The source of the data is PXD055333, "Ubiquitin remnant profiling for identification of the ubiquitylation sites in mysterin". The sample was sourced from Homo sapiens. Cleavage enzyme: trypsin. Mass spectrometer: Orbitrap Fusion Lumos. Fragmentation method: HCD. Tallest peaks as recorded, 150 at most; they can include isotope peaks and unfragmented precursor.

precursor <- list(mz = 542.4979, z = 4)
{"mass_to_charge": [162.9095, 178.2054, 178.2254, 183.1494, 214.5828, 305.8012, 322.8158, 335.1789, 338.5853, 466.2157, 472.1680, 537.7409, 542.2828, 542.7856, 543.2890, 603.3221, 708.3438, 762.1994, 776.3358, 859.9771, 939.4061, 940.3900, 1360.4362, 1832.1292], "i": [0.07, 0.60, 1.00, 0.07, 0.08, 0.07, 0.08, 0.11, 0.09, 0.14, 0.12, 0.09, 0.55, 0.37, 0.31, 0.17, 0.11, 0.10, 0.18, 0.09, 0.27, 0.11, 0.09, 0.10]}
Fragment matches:
- 335.1789: y3
- 466.2157: y4
- 708.3438: y5
- 776.3358: b6
- 939.4061: b7
Rank 1: FERPMDYYEDLK(+114.04)MGMK
Match confidence: 0.90
Other contenders: none found
Modified residues: a diglycine remnant of ubiquitin on K12; Chemical formula: C95H143N23O29S3; Calculated monoisotopic mass: 2165.9584 Da; Error: +1.9 ppm; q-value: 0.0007; From protein: Nectin-3 (NECTIN3, Q9NQS3); Residues: 504-519; Organism: Homo sapiens; Measured neutral mass: 2165.962 Da; Order not fixed by the main ion series: F1-D6, Y8-L11, G14-K16